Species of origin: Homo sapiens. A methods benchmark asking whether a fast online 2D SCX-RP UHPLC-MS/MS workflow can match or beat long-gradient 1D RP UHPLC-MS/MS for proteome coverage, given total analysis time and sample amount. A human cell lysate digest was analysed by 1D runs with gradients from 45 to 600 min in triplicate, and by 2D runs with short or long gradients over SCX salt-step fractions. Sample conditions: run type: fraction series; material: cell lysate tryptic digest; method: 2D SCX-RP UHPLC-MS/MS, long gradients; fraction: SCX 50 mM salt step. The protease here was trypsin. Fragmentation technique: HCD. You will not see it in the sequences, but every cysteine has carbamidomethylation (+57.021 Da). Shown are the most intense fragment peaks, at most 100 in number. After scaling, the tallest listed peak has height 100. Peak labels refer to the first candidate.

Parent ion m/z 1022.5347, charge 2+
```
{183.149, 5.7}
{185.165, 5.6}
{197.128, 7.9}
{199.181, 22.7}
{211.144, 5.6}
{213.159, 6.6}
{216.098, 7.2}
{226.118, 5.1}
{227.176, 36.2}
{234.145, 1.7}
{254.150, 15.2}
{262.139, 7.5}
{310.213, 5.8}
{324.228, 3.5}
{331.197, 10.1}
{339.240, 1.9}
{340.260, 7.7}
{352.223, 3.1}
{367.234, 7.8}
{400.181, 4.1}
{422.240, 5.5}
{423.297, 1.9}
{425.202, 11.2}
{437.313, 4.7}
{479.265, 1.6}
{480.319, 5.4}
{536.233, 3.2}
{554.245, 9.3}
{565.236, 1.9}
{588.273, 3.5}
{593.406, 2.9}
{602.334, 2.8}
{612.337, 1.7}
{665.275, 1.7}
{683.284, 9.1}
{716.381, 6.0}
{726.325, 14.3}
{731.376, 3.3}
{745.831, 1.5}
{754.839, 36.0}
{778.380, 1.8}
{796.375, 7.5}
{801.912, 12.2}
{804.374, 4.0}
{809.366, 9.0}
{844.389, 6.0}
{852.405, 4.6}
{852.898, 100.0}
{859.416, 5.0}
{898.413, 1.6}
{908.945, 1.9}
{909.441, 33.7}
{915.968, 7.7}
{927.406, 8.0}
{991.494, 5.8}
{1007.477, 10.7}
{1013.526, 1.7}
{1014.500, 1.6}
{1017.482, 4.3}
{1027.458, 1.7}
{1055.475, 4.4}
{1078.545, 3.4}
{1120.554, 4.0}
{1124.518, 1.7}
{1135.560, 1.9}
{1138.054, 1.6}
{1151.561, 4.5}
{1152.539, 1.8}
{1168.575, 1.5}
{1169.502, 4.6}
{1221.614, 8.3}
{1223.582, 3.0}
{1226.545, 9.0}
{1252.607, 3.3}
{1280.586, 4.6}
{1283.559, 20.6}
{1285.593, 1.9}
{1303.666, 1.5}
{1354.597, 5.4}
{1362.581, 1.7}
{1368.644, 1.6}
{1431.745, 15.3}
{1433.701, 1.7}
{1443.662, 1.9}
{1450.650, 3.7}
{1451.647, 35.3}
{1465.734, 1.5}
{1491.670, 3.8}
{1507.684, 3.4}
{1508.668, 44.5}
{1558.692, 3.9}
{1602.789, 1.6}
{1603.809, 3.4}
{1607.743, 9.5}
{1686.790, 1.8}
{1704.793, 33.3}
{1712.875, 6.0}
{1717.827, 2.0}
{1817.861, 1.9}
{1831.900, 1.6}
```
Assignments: 262.139 -> y2 +DK | 425.202 -> y3 +Y | 554.245 -> y4 +Q(deam) | 683.284 -> y5 +E | 796.375 -> y6 +L | 927.406 -> y7 +M | 1055.475 -> y8 +Q | 1169.502 -> y9 +N | 1226.545 -> y10 +G | 1283.559 -> y11 +G | 1354.597 -> y12 +A | 1451.647 -> y13 +P | 726.325 -> y13(2+) | 1508.668 -> y14 +G | 754.839 -> y14(2+) | 1607.743 -> y15 +V | 804.374 -> y15(2+) | 1704.793 -> y16 +P | 852.898 -> y16(2+) | 1817.861 -> y17 +L | 909.441 -> y17(2+) | 227.176 -> b2 +LI | 340.260 -> b3 +L | 437.313 -> b4 +P | 593.406 -> b6 +VG | 536.233 -> y4-H2O | 665.275 -> y5-H2O | 745.831 -> y14-H2O(2+) | 1686.790 -> y16-H2O | 844.389 -> y16-NH3(2+) | 199.181 -> a2 | 1013.526 -> precursor-H2O(2+) | 183.149 -> internal LP-CO | 197.128 -> internal PV | 211.144 -> internal LP | 226.118 -> internal GPA | 254.150 -> internal PVG | 310.213 -> internal LPV | 324.228 -> internal ILP | 367.234 -> internal LPVG | 422.240 -> internal PVGPA | 423.297 -> internal ILPV | 479.265 -> internal PVGPAG
Candidates, best first:
#1 LILPVGPAGGNQMLEQ(deam)YDK | 99%
PTMs: deamidation on Q16 | Formula: C91H146N22O29S | Mass error: +9.9 ppm | Source protein: Protein-L-isoaspartate(D-aspartate) O-methyltransferase (PCMT1, P22061) | Protein positions: 179-197 | Organism: Homo sapiens | Order not fixed by the main ion series: D18-K19